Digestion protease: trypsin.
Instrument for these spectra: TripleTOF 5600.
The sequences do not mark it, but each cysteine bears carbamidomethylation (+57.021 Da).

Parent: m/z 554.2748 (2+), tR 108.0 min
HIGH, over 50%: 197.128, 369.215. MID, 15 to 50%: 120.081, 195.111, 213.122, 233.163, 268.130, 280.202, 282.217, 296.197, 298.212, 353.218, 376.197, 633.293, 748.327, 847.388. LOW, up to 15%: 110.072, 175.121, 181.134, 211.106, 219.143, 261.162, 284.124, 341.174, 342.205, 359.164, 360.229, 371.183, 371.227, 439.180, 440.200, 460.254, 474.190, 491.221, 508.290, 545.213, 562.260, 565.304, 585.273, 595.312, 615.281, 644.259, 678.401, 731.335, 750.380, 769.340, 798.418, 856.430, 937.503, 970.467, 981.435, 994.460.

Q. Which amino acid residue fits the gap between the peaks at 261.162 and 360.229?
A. A difference of 99.067 is observed; it matches valine (V), residue mass 99.068.

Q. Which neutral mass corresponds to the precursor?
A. In daltons, 1106.535, from (m/z − 1.00728) × 2.

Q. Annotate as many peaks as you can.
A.
F immonium 120.081
y1 175.121
a2 233.163
b2 261.162
y4-17 359.164
b3 360.229
y4 376.197
y5-17 474.190
y5 491.221
y6 562.260
y7-18 615.281
y7 633.293
y8 748.327
y9 847.388
y10 994.460

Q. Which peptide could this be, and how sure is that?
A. LFVDAADGSGR
Estimated probability: 0.99
Close rivals: nothing close

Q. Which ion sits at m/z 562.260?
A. mz=562.260; ion=y6; description=the last 6 residues (ADGSGR), charge 1+

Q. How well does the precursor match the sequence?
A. The deviation from the calculated m/z of 554.2751 is -0.5 ppm.